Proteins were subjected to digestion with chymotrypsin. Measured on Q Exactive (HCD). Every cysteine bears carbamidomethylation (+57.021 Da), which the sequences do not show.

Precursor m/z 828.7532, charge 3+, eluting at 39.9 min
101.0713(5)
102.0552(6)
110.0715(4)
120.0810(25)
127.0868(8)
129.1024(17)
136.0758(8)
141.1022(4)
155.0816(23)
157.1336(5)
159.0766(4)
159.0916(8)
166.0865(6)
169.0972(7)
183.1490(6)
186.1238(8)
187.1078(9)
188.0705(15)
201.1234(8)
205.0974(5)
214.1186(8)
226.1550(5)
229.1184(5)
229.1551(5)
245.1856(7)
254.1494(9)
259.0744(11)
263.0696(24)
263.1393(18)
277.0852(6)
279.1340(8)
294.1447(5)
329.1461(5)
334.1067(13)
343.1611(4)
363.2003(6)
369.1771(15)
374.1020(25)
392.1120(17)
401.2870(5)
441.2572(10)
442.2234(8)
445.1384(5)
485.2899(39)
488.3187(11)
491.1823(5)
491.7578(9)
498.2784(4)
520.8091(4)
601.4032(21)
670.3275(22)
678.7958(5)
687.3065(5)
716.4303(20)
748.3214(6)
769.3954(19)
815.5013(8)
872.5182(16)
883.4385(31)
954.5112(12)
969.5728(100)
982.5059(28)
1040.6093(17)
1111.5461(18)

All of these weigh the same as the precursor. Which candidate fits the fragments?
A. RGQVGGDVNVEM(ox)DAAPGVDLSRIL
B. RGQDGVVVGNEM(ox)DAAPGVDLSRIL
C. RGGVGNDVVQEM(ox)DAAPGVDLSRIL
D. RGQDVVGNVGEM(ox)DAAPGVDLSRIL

RGQVGGDVNVEM(ox)DAAPGVDLSRIL, listed as A.

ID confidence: confident, 99%
Annotated peaks: 969.5728 -> y9, 485.2899 -> y9++, 883.4385 -> b9, 982.5059 -> b10, 374.1020 -> int. EM(ox)D-H2O, 263.0696 -> int. M(ox)D, 155.0816 -> int. PG, 670.3275 -> b7, 601.4032 -> y5, 716.4303 -> y6, 769.3954 -> b8, 1111.5461 -> b11, 1040.6093 -> y10, 392.1120 -> int. EM(ox)D, 872.5182 -> y8, 369.1771 -> int. PGVD, 334.1067 -> int. M(ox)DA, 954.5112 -> a10, 259.0744 -> int. EM(ox)-H2O, 488.3187 -> y4, 441.2572 -> b4, 491.7578 -> b10++, 254.1494 -> int. PGV, 201.1234 -> int. LS, 214.1186 -> int. VN, 815.5013 -> y7, 442.2234 -> b9++, 127.0868 -> int. PG-CO, 186.1238 -> int. VN-CO, 245.1856 -> y2, 169.0972 -> int. AP, 277.0852 -> int. EM(ox), 102.0552 -> immonium E, 229.1184 -> int. VE, 401.2870 -> y3, 687.3065 -> b13++, 101.0713 -> immonium Q, 678.7958 -> b13-NH3++, 329.1461 -> int. DVN, 491.1823 -> int. VEM(ox)D, 498.2784 -> b5, 141.1022 -> int. AP-CO, 520.8091 -> y10++, 343.1611 -> int. NVE